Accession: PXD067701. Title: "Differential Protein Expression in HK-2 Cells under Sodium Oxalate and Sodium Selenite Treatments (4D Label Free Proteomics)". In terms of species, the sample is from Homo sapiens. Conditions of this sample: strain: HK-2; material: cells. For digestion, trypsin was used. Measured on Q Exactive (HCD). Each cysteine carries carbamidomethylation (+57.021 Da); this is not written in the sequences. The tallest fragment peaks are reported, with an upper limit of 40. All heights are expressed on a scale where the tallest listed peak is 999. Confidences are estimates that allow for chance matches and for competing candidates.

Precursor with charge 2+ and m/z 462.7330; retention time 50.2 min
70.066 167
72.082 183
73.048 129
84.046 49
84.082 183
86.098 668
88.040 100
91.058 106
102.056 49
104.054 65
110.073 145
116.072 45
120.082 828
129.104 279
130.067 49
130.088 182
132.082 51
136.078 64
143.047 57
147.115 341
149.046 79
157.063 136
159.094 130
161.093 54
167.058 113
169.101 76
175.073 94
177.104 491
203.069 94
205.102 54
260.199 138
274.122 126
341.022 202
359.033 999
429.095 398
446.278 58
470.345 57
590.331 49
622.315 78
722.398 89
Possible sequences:
  SDFEWLK (0.95)
PTMs: none | Formula: C44H61N9O13 | Calculated monoisotopic mass: 923.4389 Da | Precursor mass error: +13.6 ppm | Bond coverage: 4 of 6 | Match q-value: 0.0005 | Species: Homo sapiens | Observed mass: 923.451 Da
Ions assigned: y1 at 147.115, y2 at 260.199, y3 at 446.278, y5 at 722.398, b2 at 203.069, y1-H2O at 129.104, y1-NH3 at 130.088, a2 at 175.073, immonium E-H2O at 84.046, immonium K-NH3 at 84.082, immonium L/I at 86.098, immonium D at 88.040, immonium E at 102.056, immonium F at 120.082, immonium W at 159.094